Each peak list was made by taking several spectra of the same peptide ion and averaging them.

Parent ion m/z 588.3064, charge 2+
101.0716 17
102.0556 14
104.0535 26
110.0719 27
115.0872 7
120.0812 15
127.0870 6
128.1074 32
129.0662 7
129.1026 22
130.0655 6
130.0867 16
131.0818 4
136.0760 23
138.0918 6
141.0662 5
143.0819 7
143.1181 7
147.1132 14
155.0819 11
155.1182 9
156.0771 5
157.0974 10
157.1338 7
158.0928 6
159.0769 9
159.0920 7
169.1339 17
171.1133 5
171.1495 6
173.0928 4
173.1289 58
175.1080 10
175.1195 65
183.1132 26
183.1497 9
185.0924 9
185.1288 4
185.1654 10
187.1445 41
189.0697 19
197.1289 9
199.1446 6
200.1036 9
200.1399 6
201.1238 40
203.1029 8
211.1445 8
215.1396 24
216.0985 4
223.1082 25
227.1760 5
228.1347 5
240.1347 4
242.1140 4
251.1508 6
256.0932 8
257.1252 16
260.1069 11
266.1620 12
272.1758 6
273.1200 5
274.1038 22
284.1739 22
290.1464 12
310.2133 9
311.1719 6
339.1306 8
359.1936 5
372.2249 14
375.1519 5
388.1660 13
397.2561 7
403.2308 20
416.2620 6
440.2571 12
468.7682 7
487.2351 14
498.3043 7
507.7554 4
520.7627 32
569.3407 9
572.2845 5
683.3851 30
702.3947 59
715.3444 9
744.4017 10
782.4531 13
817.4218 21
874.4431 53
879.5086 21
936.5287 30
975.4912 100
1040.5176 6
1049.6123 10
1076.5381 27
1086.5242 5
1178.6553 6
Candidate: VTTGDIWIDR
Confidence: firm
Other contenders: none
Modified residues: none
Elemental formula: C52H82N14O17
Intensity explained: 37%
Backbone bonds with an ion: 8 of 9
Order not fixed by the main ion series: I6-W7
Fragment assignments: y_1-NH3 = 158.0928; Imm-W = 159.0920; a_2 = 173.1289; y_1 = 175.1195; b_2-H2O = 183.1132; b_2 = 201.1238; internal-TGD-H2O = 256.0932; y_2-NH3 = 273.1200; internal-TGD = 274.1038; y_2 = 290.1464; b_4 = 359.1936; internal-TTGD = 375.1519; y_3 = 403.2308; y_4-NH3 = 572.2845; y_5 = 702.3947; y_6 = 817.4218; y_7 = 874.4431; y_8 = 975.4912; y_9 = 1076.5381

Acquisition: The sample material stems from Escherichia coli. Fragmentation method: HCD.